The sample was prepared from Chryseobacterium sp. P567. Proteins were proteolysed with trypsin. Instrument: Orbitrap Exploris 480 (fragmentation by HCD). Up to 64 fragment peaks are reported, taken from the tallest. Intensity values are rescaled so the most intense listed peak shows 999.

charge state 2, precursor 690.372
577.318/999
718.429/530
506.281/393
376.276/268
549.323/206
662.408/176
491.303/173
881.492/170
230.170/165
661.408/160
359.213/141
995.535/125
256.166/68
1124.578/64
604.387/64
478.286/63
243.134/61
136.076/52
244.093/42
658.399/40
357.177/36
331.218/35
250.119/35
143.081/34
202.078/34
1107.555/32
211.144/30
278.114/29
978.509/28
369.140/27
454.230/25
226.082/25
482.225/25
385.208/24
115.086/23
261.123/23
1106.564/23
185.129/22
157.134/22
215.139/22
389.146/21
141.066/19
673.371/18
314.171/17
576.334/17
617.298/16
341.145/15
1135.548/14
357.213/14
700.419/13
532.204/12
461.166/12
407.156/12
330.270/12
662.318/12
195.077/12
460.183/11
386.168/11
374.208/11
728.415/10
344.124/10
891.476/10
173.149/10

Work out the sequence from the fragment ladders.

Precursor neutral mass is 1378.729 Da (m/z 690.372, charge state 2+).

The y series is read from the C-terminus and starts from water plus a proton (19.018):
y1 376.276: +357.258 = K(+229.16)
y2 491.303: +115.027 = D
y3 604.387: +113.084 = L/I
y4 661.408: +57.021 = G
y5 718.429: +57.021 = G
y6 881.492: +163.063 = Y
y7 995.535: +114.043 = N
y8 1124.578: +129.043 = E
From the last y ion up to MH+: 255.16 = tentatively R + V, order unknown

Beginning at a proton (1.007), read the b ions from the N-terminus:
b2 143.081: +142.074 = perhaps A + A
b3 256.166: +113.085 = L/I
b4 385.208: +129.042 = E
b6 662.318: +277.110 = tentatively N + Y, order unknown

So far the sequence reads {142.074}LENYGGLDK[TMT6plex], with masses in place of the unread parts. L is written for L/I.

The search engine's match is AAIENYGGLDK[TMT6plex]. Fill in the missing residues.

- AA: calculated 142.074, observed 142.074
Calculated mass 1378.730 Da; observed 1378.729 Da.

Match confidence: confident, 99%
Identified fragments: 718.429 = y5, 376.276 = y1, 491.303 = y2, 881.492 = y6, 230.170 = whole tag, 661.408 = y4, 995.535 = y7, 256.166 = b3, 1124.578 = y8, 604.387 = y3, 136.076 = imm Y, 357.177 = internal-IEN, 143.081 = b2, 1107.555 = y8-NH3, 278.114 = internal-YGG, 978.509 = y7-NH3, 482.225 = b5-NH3, 385.208 = b4, 115.086 = a2, 1106.564 = y8-H2O, 389.146 = internal-ENY-H2O, 314.171 = internal-AIE, 357.213 = a4, 700.419 = y5-H2O, 407.156 = internal-ENY, 662.318 = b6